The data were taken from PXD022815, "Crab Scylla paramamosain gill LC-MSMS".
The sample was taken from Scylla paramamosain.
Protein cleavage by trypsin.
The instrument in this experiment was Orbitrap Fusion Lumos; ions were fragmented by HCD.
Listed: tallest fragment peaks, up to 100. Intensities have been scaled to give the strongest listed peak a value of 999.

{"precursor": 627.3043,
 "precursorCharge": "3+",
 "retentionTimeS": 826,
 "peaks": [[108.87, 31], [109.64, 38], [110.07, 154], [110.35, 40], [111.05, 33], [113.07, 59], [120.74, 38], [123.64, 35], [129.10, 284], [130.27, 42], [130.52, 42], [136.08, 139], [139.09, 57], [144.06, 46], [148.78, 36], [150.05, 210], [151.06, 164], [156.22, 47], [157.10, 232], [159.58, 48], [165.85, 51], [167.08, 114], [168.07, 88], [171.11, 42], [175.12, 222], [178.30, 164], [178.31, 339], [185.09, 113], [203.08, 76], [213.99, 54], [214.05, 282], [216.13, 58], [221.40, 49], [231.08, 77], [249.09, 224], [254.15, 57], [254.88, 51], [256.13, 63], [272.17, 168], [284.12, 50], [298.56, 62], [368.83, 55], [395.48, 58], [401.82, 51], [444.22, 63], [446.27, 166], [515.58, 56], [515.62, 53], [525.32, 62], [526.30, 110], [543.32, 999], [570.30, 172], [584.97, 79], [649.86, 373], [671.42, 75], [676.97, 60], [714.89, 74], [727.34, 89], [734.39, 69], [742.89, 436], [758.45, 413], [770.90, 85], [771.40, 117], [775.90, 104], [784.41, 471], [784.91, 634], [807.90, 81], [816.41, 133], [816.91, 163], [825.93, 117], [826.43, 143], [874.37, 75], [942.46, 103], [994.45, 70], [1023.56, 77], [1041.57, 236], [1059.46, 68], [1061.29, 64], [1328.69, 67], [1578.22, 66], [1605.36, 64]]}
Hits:
1) TM[+15.9949]M[+15.9949]GETRPADSKPGTIR (prob. 99%)
Modifications: oxidation on M2 and oxidation on M3; Chemical formula: C75H130N24O28S2; Monoisotopic mass: 1878.8928 Da; Share of listed intensity explained: 52%; Bond coverage: 9 of 16; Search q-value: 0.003; Neutral mass: 1878.891 Da; Order not shown by the fragments: T1-M2, G4-E5, T6-R7, P8-D10, G14-I16
Marked peaks: 175.12 y(1), 446.27 y(4), 543.32 y(5), 272.17 y(5)(2+), 671.42 y(6), 758.45 y(7), 1041.57 y(10), 649.86 y(12)(2+), 742.89 y(14)(2+), 816.41 y(15)(2+), 249.09 b(2), 525.32 y(5)-18, 526.30 y(5)-17, 1023.56 y(10)-18, 734.39 y(14)-17(2+), 784.41 y(15)-64(2+), 807.90 y(15)-17(2+), 185.09 b(2)-64, 231.08 b(2)-18, 256.13 internal PGT, 284.12 internal PAD, 444.22 internal GETR, 784.91 y(15)-64(2+) iso1, 816.91 y(15)(2+) iso1